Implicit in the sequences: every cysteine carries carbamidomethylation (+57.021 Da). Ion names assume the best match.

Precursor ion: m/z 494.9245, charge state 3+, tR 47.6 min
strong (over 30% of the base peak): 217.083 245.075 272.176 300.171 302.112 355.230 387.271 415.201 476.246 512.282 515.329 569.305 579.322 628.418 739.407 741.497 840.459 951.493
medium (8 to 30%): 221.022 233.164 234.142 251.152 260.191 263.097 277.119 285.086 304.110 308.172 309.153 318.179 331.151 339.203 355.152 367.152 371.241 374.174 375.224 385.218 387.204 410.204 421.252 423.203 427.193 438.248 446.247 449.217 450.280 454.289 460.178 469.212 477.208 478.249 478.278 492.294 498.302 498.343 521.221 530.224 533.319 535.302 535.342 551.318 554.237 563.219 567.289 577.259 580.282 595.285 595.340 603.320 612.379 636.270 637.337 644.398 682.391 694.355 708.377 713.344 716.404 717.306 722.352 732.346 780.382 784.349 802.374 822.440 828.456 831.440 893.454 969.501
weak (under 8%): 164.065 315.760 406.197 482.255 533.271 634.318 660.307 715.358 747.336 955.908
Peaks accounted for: 375.224 -> y3 | 512.282 -> y4 | 569.305 -> y5 | 682.391 -> y6 | 739.407 -> y7 | 840.459 -> y8 | 969.501 -> y9 | 300.171 -> b2 | 415.201 -> b3 | 822.440 -> y8-H2O | 951.493 -> y9-H2O | 476.246 -> y9-H2O(2+) | 272.176 -> a2 | 387.204 -> a3 | 308.172 -> int(LGH) | 530.224 -> int(WDVE)
Peptide matches:
1) LWDVETGLGHLDK (0.99)
Molecular formula: C67H103N17O21; Theoretical neutral mass: 1481.7514 Da; Precursor error: +0.2 ppm; Intensity explained: 28%; Bonds covered: 9 of 12; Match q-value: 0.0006; Neutral mass: 1481.752 Da; Residues whose order the peaks leave open: L1-W2, L11-K13

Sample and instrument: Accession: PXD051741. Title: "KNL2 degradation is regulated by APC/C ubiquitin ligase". Species sampled: Arabidopsis thaliana. Conditions of this sample: extract: IgG bead affinity purification, in-gel tryptic digest. The protease here was trypsin. Data acquired on maXis.